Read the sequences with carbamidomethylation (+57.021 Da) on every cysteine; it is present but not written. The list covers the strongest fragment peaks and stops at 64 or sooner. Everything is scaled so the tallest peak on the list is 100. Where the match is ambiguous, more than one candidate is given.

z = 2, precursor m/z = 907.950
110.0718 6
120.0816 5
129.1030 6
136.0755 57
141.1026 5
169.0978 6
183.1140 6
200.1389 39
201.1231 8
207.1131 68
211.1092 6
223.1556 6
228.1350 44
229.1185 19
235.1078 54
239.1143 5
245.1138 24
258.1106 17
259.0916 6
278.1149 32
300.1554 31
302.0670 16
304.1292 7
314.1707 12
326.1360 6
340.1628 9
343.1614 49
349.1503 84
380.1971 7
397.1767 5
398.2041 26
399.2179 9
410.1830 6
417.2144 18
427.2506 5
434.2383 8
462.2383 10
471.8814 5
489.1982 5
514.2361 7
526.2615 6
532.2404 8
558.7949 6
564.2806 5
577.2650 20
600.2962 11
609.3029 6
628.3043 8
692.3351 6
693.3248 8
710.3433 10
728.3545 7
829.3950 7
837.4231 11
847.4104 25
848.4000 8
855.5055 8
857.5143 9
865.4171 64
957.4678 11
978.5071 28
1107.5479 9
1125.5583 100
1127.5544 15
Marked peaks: y3 +HIE at 398.2041; y5 +TT at 600.2962; y6 +Q at 728.3545; y8 +TQ at 957.4678; y10 +PA at 1125.5583; b2 +AY at 235.1078; b3 +N at 349.1503; b4 +I at 462.2383; b5 +D at 577.2650; y3-H2O at 380.1971; y6-H2O at 710.3433; y10-H2O at 1107.5479; a2 at 207.1131; a4 at 434.2383; int(PA-CO) at 141.1026; int(PA) at 169.0978; int(NI-CO) at 200.1389; int(ID-CO) at 201.1231; int(NI) at 228.1350; int(ID) at 229.1185; int(TH) at 239.1143; int(YN) at 278.1149; int(TTH) at 340.1628; int(NID) at 343.1614; int(PATQQ) at 526.2615; H immonium at 110.0718; Y immonium at 136.0755
Candidates, best first: {"AYNIDIPATQQTTHIE": "99%"}
Formula: C79H123N21O28; Calculated monoisotopic mass: 1813.8846 Da; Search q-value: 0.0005; Source protein: Structural maintenance of chromosomes flexible hinge domain-containing protein 1 (Smchd1, Q6P5D8); Termini: one end was not made by the enzyme; Residues whose order the peaks leave open: A1-Y2, P7-A8, T9-Q10, H14-E16

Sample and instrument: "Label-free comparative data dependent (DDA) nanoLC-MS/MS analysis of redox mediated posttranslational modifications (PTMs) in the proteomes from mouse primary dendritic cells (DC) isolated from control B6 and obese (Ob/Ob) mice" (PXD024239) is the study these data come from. The biological material was derived from Mus musculus. The study asks whether obesity and type 2 diabetes-like metabolic conditions increase glycation, glycoxidation and carbonylation of proteins in antigen presenting cells. Dendritic cells were isolated from leptin-deficient Ob/Ob mice and age-matched C57BL/6 controls in biological triplicates, and label-free bottom-up proteomics mapped redox-mediated post-translational modifications. Digestion was done with trypsin. Acquisition was done on Q Exactive HF.